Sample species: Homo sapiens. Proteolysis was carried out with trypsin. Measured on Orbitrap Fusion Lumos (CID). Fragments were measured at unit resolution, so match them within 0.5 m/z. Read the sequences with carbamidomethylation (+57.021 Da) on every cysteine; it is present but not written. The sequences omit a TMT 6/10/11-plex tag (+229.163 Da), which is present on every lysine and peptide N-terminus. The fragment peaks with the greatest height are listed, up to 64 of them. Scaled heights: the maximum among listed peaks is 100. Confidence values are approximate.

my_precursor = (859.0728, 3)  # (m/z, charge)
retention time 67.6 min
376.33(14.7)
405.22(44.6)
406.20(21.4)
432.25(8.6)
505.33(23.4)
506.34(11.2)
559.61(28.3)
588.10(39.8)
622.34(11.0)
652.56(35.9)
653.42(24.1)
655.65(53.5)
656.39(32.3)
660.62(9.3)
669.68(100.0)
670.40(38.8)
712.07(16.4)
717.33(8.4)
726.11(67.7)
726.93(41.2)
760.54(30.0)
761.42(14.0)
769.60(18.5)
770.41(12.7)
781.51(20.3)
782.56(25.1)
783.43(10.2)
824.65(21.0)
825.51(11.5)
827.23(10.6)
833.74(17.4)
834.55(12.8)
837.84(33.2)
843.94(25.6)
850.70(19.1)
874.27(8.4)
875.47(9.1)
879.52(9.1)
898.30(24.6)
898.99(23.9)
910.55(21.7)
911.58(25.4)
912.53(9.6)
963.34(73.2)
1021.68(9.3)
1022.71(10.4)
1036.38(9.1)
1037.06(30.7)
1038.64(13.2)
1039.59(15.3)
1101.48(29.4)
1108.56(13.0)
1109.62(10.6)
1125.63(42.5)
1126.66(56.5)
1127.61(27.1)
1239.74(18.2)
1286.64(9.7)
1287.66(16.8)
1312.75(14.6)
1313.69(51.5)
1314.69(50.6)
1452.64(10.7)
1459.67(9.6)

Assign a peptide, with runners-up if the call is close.
NYDHDQDGYISQEEFEK, 0.99

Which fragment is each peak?
ion	m/z
b9(2+)	669.68
b10(2+)	726.11
y7	1125.63
b8(2+)	588.10
y3	652.56
b11-H2O(2+)	760.54
b13(2+)	898.30
y2	505.33
y5	910.55
y4	781.51
b11(2+)	769.60
b12(2+)	833.74
y1	376.33
y6	1038.64
y7-NH3	1108.56
b3	622.34
y7-NH3 isotope	1109.62
b15(2+)	1036.38
b5	874.27